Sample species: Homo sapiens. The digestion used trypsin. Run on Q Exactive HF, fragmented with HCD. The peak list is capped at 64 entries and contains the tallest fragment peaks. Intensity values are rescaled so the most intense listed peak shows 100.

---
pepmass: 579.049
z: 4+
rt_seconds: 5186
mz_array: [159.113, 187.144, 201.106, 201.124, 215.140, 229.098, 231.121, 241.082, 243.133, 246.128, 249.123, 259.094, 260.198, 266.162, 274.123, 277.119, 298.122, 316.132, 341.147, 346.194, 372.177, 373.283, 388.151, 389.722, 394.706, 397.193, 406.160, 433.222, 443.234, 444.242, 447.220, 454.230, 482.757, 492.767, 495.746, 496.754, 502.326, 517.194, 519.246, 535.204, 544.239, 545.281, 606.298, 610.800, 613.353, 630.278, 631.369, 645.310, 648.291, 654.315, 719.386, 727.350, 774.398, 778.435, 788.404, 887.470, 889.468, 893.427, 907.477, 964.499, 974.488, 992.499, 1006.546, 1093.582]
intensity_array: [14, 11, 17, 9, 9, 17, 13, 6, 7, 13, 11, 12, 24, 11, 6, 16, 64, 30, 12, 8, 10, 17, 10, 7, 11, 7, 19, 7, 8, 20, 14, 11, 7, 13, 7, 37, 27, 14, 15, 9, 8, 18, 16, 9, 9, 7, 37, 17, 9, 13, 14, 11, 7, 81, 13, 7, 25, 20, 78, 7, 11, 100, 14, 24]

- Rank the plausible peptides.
  #1 KHPNEIC(pam)VPMSVEFEELLK, probable

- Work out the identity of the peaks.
  - 187.144: y3^2+
- 215.140: int. EI-CO
- 241.082: int. EE-H2O
- 243.133: int. EI
- 246.128: int. C(pam)V-CO
- 249.123: int. EF-CO
- 259.094: int. EE
- 260.198: y2
- 266.162: b2
- 274.123: int. C(pam)V
- 277.119: int. EF
- 298.122: int. PMS-H2O
- 316.132: int. PMS
- 341.147: int. PNE
- 372.177: int. EEL
- 373.283: y3
- 388.151: int. EFE-H2O
- 389.722: y6^2+
- 406.160: int. EFE
- 447.220: b7^2+
- 454.230: int. PNEI
- 496.754: b8^2+
- 502.326: y4
- 519.246: int. FEEL
- 535.204: int. EFEE
- 545.281: b9^2+
- 606.298: b5
- 610.800: b10^2+
- 613.353: y5-H2O
- 631.369: y5
- 645.310: b11-H2O^2+
- 654.315: b11^2+
- 719.386: b6
- 727.350: int. PNEIC(pam)V
- 778.435: y6
- 889.468: y7-H2O
- 893.427: b7
- 907.477: y7
- 964.499: a8
- 974.488: b8-H2O
- 992.499: b8
- 1006.546: y8
- 1093.582: y9

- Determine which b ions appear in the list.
  b2, b5, b6, b7, b8, b9, b10 and b11.

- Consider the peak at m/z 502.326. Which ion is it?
  Peak at m/z 502.326, assigned y4: the last 4 residues (ELLK), charge 1+.

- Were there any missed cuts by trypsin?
  1 skipped, after K1.